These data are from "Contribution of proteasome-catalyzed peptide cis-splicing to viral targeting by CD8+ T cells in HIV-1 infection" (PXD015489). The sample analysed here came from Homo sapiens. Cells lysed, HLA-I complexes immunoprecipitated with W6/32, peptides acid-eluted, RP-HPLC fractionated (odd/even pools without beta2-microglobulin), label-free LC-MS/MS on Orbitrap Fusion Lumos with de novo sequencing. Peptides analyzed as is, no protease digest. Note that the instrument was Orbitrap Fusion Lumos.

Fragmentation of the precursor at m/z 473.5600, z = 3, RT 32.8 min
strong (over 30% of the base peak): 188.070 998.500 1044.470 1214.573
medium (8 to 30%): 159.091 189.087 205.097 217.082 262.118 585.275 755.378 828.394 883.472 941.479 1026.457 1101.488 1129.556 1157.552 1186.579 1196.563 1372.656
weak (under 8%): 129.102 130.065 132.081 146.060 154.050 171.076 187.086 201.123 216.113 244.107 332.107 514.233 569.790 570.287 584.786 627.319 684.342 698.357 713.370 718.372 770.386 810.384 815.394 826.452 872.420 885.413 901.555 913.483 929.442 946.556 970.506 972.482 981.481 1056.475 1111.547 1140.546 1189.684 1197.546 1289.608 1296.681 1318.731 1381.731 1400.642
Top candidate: SEDKARQGGDLGW
ID confidence: 0.99
Modifications: none
Formula: C59H91N19O22
Precursor error: -0.3 ppm
Cleavages seen: 8 of 12
Taxon: Homo sapiens
Observed mass: 1417.658 Da
Order taken from the database: S1-E2, K4-Q7
Assigned peaks:
  205.097 y1
  262.118 y2
  217.082 b2
  332.107 b3
  815.394 b7
  872.420 b8
  929.442 b9
  1044.470 b10
  1157.552 b11
  1214.573 b12
  187.086 y1-H2O
  244.107 y2-H2O
  1026.457 b10-H2O
  1196.563 b12-H2O
  1197.546 b12-NH3
  189.087 a2
  1129.556 a11
  1186.579 a12
  159.091 immonium W